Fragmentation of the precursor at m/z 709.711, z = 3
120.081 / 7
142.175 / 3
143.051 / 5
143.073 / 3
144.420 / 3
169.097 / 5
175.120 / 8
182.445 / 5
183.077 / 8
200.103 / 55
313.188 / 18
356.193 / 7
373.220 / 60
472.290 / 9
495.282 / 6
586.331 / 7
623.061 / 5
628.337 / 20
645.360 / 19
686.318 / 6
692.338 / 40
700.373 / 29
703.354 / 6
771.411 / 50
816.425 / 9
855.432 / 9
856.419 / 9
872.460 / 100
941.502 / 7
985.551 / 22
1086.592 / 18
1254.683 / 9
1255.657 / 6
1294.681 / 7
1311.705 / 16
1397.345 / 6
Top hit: AQLFENLGPATLTANNVPTR
ID confidence: 0.99
Modified residues: none
Elemental formula: C93H151N27O30
Theoretical neutral mass: 2126.1120 Da
Matched intensity: 79%
From protein: Uncharacterized protein LOC113491951 (LOC113491951, A0A7E5V9L1)
Organism: Trichoplusia ni
Measured neutral mass: 2126.111 Da
Order not shown by the fragments: A1-Q2, F4-L7, P9-A10, P18-T19
Peak identities: 175.120 y1 +R; 373.220 y3 +PT; 472.290 y4 +V; 586.331 y5 +N; 700.373 y6 +N; 771.411 y7 +A; 872.460 y8 +T; 985.551 y9 +L; 1086.592 y10 +T; 1254.683 y12 +PA; 1311.705 y13 +G; 200.103 b2 +AQ; 313.188 b3 +L; 816.425 b7; 1255.657 b12; 356.193 y3-NH3; 1294.681 y13-NH3; 183.077 b2-NH3; 686.318 b6-NH3; 855.432 b8-H2O; 856.419 b8-NH3; 169.097 internal PA; 120.081 imm. F

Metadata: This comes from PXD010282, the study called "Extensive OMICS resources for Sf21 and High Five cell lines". The study's record names Spodoptera frugiperda and Trichoplusia ni. The sample: strain: High Five; material: cells; extract: tryptic peptides, high pH reversed-phase prefractionated; method: MaxQuant Andromeda peak list, HCD FTMS. The digest was prepared with trypsin. Processing: isotope clusters collapsed and converted to charge 1; other peaks left as measured.